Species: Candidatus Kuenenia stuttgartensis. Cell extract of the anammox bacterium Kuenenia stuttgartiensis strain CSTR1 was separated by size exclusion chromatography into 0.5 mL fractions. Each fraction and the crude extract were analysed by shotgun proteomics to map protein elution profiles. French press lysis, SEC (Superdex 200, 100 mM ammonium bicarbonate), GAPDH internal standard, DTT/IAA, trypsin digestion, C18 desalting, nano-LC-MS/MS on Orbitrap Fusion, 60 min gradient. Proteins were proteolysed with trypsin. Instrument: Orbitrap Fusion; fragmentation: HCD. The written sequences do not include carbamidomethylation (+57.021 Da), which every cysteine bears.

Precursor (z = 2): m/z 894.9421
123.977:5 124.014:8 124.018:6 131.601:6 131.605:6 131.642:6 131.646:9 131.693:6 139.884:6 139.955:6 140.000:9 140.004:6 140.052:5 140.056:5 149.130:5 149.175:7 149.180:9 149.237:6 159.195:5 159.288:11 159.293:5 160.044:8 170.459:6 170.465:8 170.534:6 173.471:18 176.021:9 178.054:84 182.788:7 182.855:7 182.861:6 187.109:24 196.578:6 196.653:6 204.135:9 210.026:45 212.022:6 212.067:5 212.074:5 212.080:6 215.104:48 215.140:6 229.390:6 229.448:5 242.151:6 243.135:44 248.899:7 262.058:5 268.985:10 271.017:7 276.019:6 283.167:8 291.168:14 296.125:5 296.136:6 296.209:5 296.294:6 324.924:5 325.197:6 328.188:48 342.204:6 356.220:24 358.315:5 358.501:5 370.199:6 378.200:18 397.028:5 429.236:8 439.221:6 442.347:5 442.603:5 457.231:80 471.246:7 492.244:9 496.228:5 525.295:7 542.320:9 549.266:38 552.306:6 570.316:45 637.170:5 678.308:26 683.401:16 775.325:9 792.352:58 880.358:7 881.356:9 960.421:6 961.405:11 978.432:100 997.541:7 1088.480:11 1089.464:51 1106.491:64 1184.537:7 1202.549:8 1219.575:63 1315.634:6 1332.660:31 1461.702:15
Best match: DVLELLQWNEGNSSGK
Assignment confidence: near certain, 99%
Also possible: none in contention
Calculated monoisotopic mass: 1787.8690 Da
Precursor mass error: +0.4 ppm
Cleavages seen: 13 of 15
Species: Kuenenia stuttgartiensis
Observed mass: 1787.870 Da
Order not shown by the fragments: D1-V2, G15-K16
Peak labels:
187.11 → a(2)
204.14 → y(2)
215.10 → b(2)
215.14 → internal LE-CO
242.15 → internal LQ
243.14 → internal LE
291.17 → y(3)
328.19 → b(3)
342.20 → internal VLE
356.22 → internal LEL
378.20 → y(4)
429.24 → a(4)
439.22 → b(4)-H2O
457.23 → b(4)
492.24 → y(5)
542.32 → a(5)
549.27 → y(6)
552.31 → b(5)-H2O
570.32 → b(5)
678.31 → y(7)
683.40 → b(6)
775.33 → y(8)-NH3
792.35 → y(8)
960.42 → y(9)-H2O
961.41 → y(9)-NH3
978.43 → y(9)
997.54 → b(8)
1088.48 → y(10)-H2O
1089.46 → y(10)-NH3
1106.49 → y(10)
1202.55 → y(11)-NH3
1219.58 → y(11)
1315.63 → y(12)-NH3
1332.66 → y(12)
1461.70 → y(13)